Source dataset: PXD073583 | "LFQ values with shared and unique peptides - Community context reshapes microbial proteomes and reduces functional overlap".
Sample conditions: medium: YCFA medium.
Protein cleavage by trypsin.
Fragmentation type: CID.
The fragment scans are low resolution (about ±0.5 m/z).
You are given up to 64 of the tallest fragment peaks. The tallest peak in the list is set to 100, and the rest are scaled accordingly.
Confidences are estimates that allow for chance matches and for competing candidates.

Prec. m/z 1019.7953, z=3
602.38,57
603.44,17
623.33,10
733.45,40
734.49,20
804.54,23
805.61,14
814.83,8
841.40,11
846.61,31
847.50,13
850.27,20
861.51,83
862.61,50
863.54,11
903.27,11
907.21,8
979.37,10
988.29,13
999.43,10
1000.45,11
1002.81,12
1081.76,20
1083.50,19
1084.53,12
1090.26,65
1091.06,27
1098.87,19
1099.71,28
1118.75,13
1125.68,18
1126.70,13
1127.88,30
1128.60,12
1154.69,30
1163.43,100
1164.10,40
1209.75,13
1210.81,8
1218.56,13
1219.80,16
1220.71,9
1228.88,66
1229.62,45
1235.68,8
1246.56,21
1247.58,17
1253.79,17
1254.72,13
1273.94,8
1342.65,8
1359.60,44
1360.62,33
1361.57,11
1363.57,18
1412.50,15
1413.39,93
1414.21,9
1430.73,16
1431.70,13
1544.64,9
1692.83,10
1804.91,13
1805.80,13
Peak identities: y6 602.38 | y7 +M 733.45 | y8 +A 804.54 | y9 +G 861.51 | y11 +TY 1125.68 | y12 +Q 1253.79 | y15++ +NFI 814.83 | y16++ +A 850.27 | y18++ +YI 988.29 | b5 623.33 | b9 1083.50 | b10 +Y 1246.56 | b11 +I 1359.60 | b12 +A 1430.73 | b13 +N 1544.64 | b14++ +F 846.61 | b15 +I 1804.91 | b15++ 903.27 | b19++ 1127.88 | b20++ +A 1163.43 | b21++ +M 1228.88 | y12-H2O 1235.68 | y23-NH3++ 1273.94 | b11-NH3 1342.65 | b18-H2O++ 1090.26 | b19-H2O++ 1118.75 | b21-H2O++ 1219.80 | a10 or y22++ 1218.56 | y6 iso1 603.44 | y7 iso1 734.49 | y8 iso1 805.61 | y9 iso1 862.61 | b9 iso1 1084.53 | y11 iso1 1126.70 | b10 iso1 1247.58 | y12 iso1 1254.72 | b11 iso1 1360.62 | b12 iso1 1431.70 | b15 iso1 1805.80
Candidate: YDDTQSDEEYIANFIQTYGAMPTAVSK - 90%
Calculated monoisotopic mass: 3056.3597 Da; Mass error: +1.4 ppm; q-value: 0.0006; Organism: Butyrivibrio fibrisolvens; Precursor neutral mass: 3056.364 Da; Order taken from the database: Y1-Q5, S6-E9, T17-Y18, P22-K27